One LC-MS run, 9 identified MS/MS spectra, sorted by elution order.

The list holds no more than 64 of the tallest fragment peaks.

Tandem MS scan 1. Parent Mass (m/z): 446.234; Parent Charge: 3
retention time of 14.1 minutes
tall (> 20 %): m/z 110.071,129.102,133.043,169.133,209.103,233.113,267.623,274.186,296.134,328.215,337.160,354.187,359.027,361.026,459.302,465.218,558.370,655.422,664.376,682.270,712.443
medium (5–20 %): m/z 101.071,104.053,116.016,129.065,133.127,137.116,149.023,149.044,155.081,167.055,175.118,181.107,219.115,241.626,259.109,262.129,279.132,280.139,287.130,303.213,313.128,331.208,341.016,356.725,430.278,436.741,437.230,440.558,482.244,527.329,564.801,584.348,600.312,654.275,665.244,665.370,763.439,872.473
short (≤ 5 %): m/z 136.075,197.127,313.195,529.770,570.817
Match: HAAGQC(+57.02)GPVGVRK (0.99)
Modified residues: carbamidomethylation on C6 | Theoretical neutral mass: 1335.6830 Da | Protein: Retinoic acid receptor RXR-beta (RXRB, P28702) | Location: 14-26 | Residues the ladder does not order: G10-V11, R12-K13
Matched peaks:
303.213  y2
459.302  y4
558.370  y5
655.422  y6
328.215  y6(2+)
712.443  y7
356.725  y7(2+)
872.473  y8
436.741  y8(2+)
564.801  y11(2+)
600.312  y12(2+)
209.103  b2
280.139  b3
337.160  b4
465.218  b5
233.113  b5(2+)
313.128  b6(2+)
682.270  b7
129.102  y1-18
262.129  b3-18
665.244  b7-17
181.107  a2
654.275  a7
440.558  prec-17(3+)
129.065  internal AG
155.081  internal GP
169.133  internal PV-28
197.127  internal PV
313.195  internal GVR
101.071  Imm-Q
110.071  Imm-H
133.043  Imm-C(cam)

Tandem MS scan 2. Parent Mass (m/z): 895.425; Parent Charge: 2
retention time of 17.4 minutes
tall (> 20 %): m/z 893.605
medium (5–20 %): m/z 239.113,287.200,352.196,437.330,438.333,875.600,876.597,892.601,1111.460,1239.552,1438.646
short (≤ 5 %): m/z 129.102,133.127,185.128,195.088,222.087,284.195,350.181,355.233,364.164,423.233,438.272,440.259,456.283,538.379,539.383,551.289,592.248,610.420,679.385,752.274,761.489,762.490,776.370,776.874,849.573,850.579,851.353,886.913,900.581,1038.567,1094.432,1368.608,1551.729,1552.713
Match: THIAQKPYVC(+57.02)NNC(+57.02)GK (0.99)
Modified residues: carbamidomethylation on C10 and carbamidomethylation on C13 | Theoretical neutral mass: 1788.8400 Da | Protein: Zinc finger protein 124 (ZNF124, Q15973) | Location: 283-297 | Residues the ladder does not order: T1-H2, P7-Y8, C13-K15
Matched peaks:
364.164  y3
592.248  y5
752.274  y6
851.353  y7
1111.460  y9
1239.552  y10
1438.646  y12
1551.729  y13
776.370  y13(2+)
239.113  b2
352.196  b3
423.233  b4
551.289  b5
679.385  b6
1038.567  b9
129.102  y1-18
1094.432  y9-17
886.913  prec-17(2+)
776.874  y13(2+) isotope

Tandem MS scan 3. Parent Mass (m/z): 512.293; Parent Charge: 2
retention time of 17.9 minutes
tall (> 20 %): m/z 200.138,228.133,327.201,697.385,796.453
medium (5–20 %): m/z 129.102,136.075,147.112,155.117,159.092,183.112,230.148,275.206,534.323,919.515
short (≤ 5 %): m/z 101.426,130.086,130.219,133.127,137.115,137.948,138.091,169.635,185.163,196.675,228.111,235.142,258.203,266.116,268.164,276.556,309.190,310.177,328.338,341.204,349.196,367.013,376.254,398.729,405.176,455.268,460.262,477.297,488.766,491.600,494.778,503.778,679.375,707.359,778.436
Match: NLVYGTTKK (0.99)
Modified residues: none | Theoretical neutral mass: 1022.5760 Da | Protein: Protein mono-ADP-ribosyltransferase PARP12 (PARP12, Q9H0J9) | Location: 447-455 | Residues the ladder does not order: none
Matched peaks:
147.112  y1
275.206  y2
376.254  y3
477.297  y4
534.323  y5
697.385  y6
349.196  y6(2+)
796.453  y7
398.729  y7(2+)
455.268  y8(2+)
228.133  b2
327.201  b3
129.102  y1-18
130.086  y1-17
230.148  y4-18(2+)
679.375  y6-18
778.436  y7-18
309.190  b3-18
310.177  b3-17
200.138  a2
503.778  prec-17(2+)
136.075  Imm-Y

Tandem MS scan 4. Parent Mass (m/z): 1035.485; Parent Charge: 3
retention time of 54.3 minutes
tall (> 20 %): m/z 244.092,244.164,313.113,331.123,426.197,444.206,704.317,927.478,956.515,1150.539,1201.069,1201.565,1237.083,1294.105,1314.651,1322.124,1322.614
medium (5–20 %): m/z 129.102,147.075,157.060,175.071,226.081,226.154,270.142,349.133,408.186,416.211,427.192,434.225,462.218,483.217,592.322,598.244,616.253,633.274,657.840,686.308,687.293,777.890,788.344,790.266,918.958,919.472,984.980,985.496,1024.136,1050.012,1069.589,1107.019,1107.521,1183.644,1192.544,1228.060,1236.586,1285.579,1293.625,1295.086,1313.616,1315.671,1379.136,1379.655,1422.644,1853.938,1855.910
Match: SSSSLGNATSDEDPNTNIMNINENKNIPK (0.99)
Modified residues: none | Theoretical neutral mass: 3103.4364 Da | Protein: Cell division cycle-associated protein 2 (CDCA2, Q69YH5) | Location: 665-693 | Residues the ladder does not order: D11-E12, P14-I18, N22-I27, P28-K29
Matched peaks:
244.164  y2
956.515  y8
1069.589  y9
1183.644  y10
592.322  y10(2+)
657.840  y11(2+)
1853.938  y16
927.478  y16(2+)
984.980  y17(2+)
1107.019  y19(2+)
1150.539  y20(2+)
1201.069  y21(2+)
1236.586  y22(2+)
1293.625  y23(2+)
1322.124  y24(2+)
175.071  b2
349.133  b4
462.218  b5
633.274  b7
704.317  b8
129.102  y1-18
226.154  y2-18
918.958  y16-17(2+)
1192.544  y21-17(2+)
1228.060  y22-17(2+)
1313.616  y24-17(2+)
157.060  b2-18
244.092  b3-18
331.123  b4-18
444.206  b5-18
616.253  b7-17
686.308  b8-18
687.293  b8-17
788.344  b9-17
1422.644  b27-17(2+)
147.075  a2
434.225  a5
427.192  internal PNTN
1107.521  y19(2+) isotope
1201.565  y21(2+) isotope
1237.083  y22(2+) isotope
1322.614  y24(2+) isotope

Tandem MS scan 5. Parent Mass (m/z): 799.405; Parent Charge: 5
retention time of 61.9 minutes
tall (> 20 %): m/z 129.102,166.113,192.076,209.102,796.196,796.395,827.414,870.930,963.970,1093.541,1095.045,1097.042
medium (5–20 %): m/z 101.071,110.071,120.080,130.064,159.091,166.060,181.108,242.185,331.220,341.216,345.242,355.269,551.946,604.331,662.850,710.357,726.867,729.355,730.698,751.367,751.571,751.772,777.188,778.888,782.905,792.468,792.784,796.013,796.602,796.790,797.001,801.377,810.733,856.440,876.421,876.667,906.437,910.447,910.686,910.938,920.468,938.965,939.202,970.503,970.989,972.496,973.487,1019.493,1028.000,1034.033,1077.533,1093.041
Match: LKLHSFESHKDEIFQVQWSPHNETILASSGTDRR (0.90)
Modified residues: none | Theoretical neutral mass: 3991.9929 Da | Protein: Histone-binding protein RBBP4 (RBBP4, Q09028) | Location: 308-341 | Residues the ladder does not order: L1-K2, H4-K10, D11-I13, N22-D32
Matched peaks:
331.220  y2
166.113  y2(2+)
710.357  y13(2+)
778.888  y14(2+)
827.414  y15(2+)
551.946  y15(3+)
870.930  y16(2+)
963.970  y17(2+)
1028.000  y18(2+)
1077.533  y19(2+)
242.185  b2
355.269  b3
604.331  b10(2+)
782.905  b13(2+)
856.440  b14(2+)
920.468  b15(2+)
1034.033  b17(2+)
1019.493  y18-17(2+)
101.071  Imm-Q
110.071  Imm-H
120.080  Imm-F
159.091  Imm-W

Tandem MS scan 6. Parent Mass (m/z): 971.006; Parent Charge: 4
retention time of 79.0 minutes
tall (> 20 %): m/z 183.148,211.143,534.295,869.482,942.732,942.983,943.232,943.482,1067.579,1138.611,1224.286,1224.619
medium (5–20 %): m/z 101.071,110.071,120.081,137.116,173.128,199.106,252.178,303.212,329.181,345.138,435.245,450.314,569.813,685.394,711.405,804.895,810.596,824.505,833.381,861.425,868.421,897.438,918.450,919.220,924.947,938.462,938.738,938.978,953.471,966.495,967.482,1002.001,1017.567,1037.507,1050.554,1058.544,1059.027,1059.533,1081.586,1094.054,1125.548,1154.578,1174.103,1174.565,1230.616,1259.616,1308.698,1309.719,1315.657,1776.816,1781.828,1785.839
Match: LPPDSLGSFQQQHTALQGPLASADLGLAPTPSPGLDRK (0.90)
Modified residues: none | Theoretical neutral mass: 3880.0119 Da | Protein: Zinc finger protein ZFPM1 (ZFPM1, Q8IX07) | Location: 394-431 | Residues the ladder does not order: P3-G18, S22-D24, L25-G26, P29-T30, P31-S32, P33-D36, R37-K38
Matched peaks:
303.212  y2
685.394  y6
869.482  y8
435.245  y8(2+)
1067.579  y10
534.295  y10(2+)
1138.611  y11
569.813  y11(2+)
711.405  y14(2+)
1224.286  y36(3+)
942.732  y37(4+)
211.143  b2
953.471  b18(2+)
1002.001  b19(2+)
1058.544  b20(2+)
1094.054  b21(2+)
1230.616  b24(2+)
1315.657  b26(2+)
1050.554  y10-17
183.148  a2
966.495  prec-18(4+)
199.106  internal PT
345.138  internal ASAD
101.071  Imm-Q
110.071  Imm-H
120.081  Imm-F
942.983  y37(4+) isotope
943.232  y37(4+) 2nd isotope
943.482  y37(4+) 3rd isotope
1224.619  y36(3+) isotope

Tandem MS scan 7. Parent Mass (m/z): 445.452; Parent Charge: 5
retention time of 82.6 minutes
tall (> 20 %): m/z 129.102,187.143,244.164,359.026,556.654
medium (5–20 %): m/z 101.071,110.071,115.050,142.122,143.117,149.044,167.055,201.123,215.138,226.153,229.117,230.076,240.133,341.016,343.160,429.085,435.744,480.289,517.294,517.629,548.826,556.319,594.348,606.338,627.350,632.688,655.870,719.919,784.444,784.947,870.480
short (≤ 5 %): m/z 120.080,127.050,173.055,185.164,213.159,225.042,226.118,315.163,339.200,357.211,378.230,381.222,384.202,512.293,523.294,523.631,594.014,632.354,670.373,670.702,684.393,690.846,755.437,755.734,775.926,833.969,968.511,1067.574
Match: TIGGDLVEKVDLIDKFVHPK (0.99)
Modified residues: none | Theoretical neutral mass: 2222.2311 Da | Protein: Phenylalanine--tRNA ligase, mitochondrial (FARS2, O95363) | Location: 387-406 | Residues the ladder does not order: T1-I2, P19-K20
Matched peaks:
244.164  y2
381.222  y3
480.289  y4
627.350  y5
378.230  y6(2+)
870.480  y7
435.744  y7(2+)
548.826  y9(2+)
606.338  y10(2+)
655.870  y11(2+)
719.919  y12(2+)
784.444  y13(2+)
523.294  y13(3+)
833.969  y14(2+)
556.319  y14(3+)
594.014  y15(3+)
632.354  y16(3+)
670.373  y18(3+)
215.138  b2
129.102  y1-18
226.153  y2-18
775.926  y13-17(2+)
187.143  a2
115.050  internal GG
173.055  internal GD
185.164  internal LV-28
201.123  internal DL-28
213.159  internal LV
229.117  internal DL
230.076  internal GGD
339.200  internal VEK-18
343.160  internal IGGD
357.211  internal VEK
384.202  internal FVH
512.293  internal KFVH
110.071  Imm-H
120.080  Imm-F
523.631  y13(3+) isotope
594.348  y15(3+) isotope
632.688  y16(3+) isotope
670.702  y18(3+) isotope
784.947  y13(2+) isotope

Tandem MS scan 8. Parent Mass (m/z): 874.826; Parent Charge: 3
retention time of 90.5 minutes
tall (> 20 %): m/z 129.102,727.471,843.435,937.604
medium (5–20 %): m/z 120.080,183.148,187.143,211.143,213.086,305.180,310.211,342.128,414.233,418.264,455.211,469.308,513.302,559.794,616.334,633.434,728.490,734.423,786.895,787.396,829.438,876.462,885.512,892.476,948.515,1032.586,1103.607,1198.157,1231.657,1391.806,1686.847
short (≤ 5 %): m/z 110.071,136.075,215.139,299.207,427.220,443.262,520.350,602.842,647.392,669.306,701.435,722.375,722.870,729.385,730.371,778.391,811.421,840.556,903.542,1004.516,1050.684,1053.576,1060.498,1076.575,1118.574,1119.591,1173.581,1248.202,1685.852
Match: KVADVSQFKDLPDEIPLPLVIGTK (0.99)
Modified residues: none | Theoretical neutral mass: 2621.4680 Da | Protein: Protein lin-9 homolog (LIN9, Q5TKA1) | Location: 202-225 | Residues the ladder does not order: K1-V2, S6-D10, P12-D13, P18-L19, G22-K24
Matched peaks:
305.180  y3
418.264  y4
727.471  y7
840.556  y8
937.604  y9
469.308  y9(2+)
1050.684  y10
1391.806  y13
1198.157  y22(2+)
299.207  b3
414.233  b4
513.302  b5
1118.574  b10
559.794  b10(2+)
1231.657  b11
616.334  b11(2+)
722.375  b13(2+)
786.895  b14(2+)
1685.852  b15
843.435  b15(2+)
948.515  b17(2+)
1053.576  b19(2+)
129.102  y1-18
211.143  b2-17
778.391  b14-17(2+)
213.086  internal PD
310.211  internal PLV
342.128  internal PDE
455.211  internal LPDE
520.350  internal PLPLV
633.434  internal PLPLVI
120.080  Imm-F
787.396  b14(2+) isotope
1686.847  b15 isotope

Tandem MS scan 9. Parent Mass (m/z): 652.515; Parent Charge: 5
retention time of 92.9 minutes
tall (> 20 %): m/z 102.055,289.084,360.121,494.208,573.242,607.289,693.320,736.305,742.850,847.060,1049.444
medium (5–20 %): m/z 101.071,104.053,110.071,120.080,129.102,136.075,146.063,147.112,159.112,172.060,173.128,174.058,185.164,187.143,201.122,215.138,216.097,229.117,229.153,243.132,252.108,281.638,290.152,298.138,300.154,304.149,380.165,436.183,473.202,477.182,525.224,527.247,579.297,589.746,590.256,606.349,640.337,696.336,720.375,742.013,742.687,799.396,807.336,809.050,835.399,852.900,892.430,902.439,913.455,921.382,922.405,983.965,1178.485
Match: NHQNLLDSLEQYVKGDLLEGANAYHC(+57.02)EK (0.99)
Modified residues: carbamidomethylation on C26 | Theoretical neutral mass: 3257.5411 Da | Protein: Ubiquitin carboxyl-terminal hydrolase 9X (USP9X, Q93008) | Location: 1746-1773 | Residues the ladder does not order: N1-H2, S8-L9, E10-Q11, K14-L18, G20-A21, C26-E27
Matched peaks:
147.112  y1
436.183  y3
573.242  y4
736.305  y5
807.336  y6
921.382  y7
1049.444  y9
525.224  y9(2+)
1178.485  y10
589.746  y10(2+)
852.900  y15(2+)
902.439  y16(2+)
983.965  y17(2+)
742.013  y19(3+)
847.060  y22(3+)
252.108  b2
380.165  b3
494.208  b4
607.289  b5
304.149  b5(2+)
720.375  b6
835.399  b7
129.102  y1-18
477.182  b4-17
579.297  a5
173.128  internal SL-28
201.122  internal SL
215.138  internal LE-28
229.117  internal LD
243.132  internal LE
300.154  internal LEG
101.071  Imm-Q
102.055  Imm-E
110.071  Imm-H
136.075  Imm-Y

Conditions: The material is from Homo sapiens. Recorded for this sample: extract: whole proteome; method: triplex SILAC (light/medium/heavy), basic reversed-phase fractionation, Q Exactive; silac mix: light lenalidomide 1 uM, medium lenalidomide 10 uM, heavy DMSO; fraction: 20. Enzymatic digestion was performed using trypsin. The spectra were recorded with HCD fragmentation.